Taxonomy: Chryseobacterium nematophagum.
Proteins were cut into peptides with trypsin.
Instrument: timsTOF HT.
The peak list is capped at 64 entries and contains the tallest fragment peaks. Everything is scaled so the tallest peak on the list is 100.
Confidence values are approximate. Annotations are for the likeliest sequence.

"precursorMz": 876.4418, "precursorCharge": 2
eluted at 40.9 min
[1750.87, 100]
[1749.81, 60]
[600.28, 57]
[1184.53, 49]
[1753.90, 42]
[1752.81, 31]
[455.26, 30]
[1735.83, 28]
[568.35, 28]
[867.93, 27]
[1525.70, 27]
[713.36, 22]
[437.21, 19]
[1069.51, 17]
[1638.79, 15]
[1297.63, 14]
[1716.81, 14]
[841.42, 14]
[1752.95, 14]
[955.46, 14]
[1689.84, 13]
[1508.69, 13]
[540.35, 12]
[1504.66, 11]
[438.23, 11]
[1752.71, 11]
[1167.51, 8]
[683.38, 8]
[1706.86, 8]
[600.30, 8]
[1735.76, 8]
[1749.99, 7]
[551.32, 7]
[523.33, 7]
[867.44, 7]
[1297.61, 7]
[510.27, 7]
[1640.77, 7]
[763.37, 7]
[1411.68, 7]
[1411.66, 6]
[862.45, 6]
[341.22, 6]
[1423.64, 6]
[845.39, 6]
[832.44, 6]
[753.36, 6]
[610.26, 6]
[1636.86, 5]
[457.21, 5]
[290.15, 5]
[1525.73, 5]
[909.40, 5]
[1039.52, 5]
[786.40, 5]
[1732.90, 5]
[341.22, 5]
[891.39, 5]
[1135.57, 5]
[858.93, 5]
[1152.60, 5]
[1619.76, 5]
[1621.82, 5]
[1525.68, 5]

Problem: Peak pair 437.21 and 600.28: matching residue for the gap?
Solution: The difference is 163.07, which corresponds to tyrosine (Y), residue mass 163.06.

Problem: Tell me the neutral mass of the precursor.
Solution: The value is 1750.869 Da, the product of (m/z − 1.00728) and 2.

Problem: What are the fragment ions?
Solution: y2 +DR at 290.15; y3 +F at 437.21; y4 +Y at 600.28; y5 +I at 713.36; y6 +Q at 841.42; y7 +N at 955.46; y8 +N at 1069.51; y9 +D at 1184.53; y10 +I at 1297.61; y11 +N at 1411.66; y12 +N at 1525.70; y13 +I at 1638.79; b3 +LIN at 341.22; b4 +N at 455.26; b5 +I at 568.35; b9 at 1039.52; b10 +I at 1152.60; y9-NH3 at 1167.51; y12-NH3 at 1508.69; b4-NH3 at 438.23; b5-NH3 at 551.32; b10-NH3 at 1135.57; a5 at 540.35; p-NH3^2 at 867.93; internal NNID at 457.21

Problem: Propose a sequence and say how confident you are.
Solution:
* LINNIDNNQIYFDR [99%]